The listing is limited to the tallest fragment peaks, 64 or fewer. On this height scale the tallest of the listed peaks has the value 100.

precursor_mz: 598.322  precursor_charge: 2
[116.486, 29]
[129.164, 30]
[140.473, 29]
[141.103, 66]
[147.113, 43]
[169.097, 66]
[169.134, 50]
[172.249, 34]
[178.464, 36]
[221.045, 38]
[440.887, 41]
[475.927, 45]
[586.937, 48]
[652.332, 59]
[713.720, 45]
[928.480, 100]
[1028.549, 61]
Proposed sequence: APVYLNLDYK, good, 90%
Modified residues: none; Chemical formula: C57H86N12O16; Calculated mass: 1194.6285 Da; Intensity explained: 41%; Backbone bonds with an ion: 4 of 9; Residues the ladder does not order: A1-P2, Y4-L5, N6-Y9
Assigned peaks: 141.103 = a2 | 147.113 = y1 | 169.097 = b2 | 652.332 = y5 | 928.480 = y7

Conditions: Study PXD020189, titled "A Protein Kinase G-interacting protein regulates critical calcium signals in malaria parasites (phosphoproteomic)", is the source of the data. Sample organism: Plasmodium berghei ANKA. Conditions of this sample: strain: ANKA. Digested with trypsin. Acquisition instrument: Orbitrap Fusion Lumos.